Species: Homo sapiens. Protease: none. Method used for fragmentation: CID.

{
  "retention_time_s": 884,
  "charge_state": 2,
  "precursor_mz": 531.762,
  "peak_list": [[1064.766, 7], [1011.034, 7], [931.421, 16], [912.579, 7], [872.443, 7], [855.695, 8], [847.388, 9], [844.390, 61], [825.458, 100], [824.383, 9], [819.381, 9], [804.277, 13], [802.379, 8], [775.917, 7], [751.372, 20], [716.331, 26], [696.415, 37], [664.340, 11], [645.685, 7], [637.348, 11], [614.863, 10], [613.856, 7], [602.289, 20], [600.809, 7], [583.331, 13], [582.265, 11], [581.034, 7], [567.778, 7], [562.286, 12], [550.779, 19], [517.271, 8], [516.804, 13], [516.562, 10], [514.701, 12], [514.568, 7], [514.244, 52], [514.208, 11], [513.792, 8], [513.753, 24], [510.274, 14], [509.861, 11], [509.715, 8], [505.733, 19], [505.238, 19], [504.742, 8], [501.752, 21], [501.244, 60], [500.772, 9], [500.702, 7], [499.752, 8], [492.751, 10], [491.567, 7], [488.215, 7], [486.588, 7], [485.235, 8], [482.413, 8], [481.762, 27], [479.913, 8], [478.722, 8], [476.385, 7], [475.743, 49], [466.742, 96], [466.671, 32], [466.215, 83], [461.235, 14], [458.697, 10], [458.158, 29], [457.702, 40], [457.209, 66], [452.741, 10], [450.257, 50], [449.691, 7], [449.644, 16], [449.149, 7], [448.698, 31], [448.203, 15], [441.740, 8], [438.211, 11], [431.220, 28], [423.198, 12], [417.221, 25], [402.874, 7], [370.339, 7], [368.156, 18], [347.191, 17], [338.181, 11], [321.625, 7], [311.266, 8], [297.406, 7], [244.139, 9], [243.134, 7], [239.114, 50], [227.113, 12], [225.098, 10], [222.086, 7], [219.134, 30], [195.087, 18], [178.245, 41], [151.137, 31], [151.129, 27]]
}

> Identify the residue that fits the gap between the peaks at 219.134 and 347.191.
The match is glutamine (Q): gap 128.057, residue mass 128.059.

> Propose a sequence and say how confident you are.
SREQTNQSL
How sure: firm

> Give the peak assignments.
219.134: y2+, 227.113: b2-NH3+, 244.139: b2+, 347.191: y3+, 457.209: b8-H2O++, 457.702: b8-NH3++, 461.235: y4+, 466.215: b8++, 501.244: b4+, 562.286: y5+, 602.289: b5+, 716.331: b6+, 819.381: y7+, 844.390: b7+, 931.421: b8+

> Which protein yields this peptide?
G patch domain-containing protein 4 (GPATCH4, Q5T3I0), residues 279 to 287.

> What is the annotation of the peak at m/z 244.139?
The ion b2+ accounts for m/z 244.139: the first 2 residues (SR), charge 1+.

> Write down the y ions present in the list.
y2, y3, y4, y5 and y7.

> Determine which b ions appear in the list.
b2, b4, b5, b6, b7 and b8.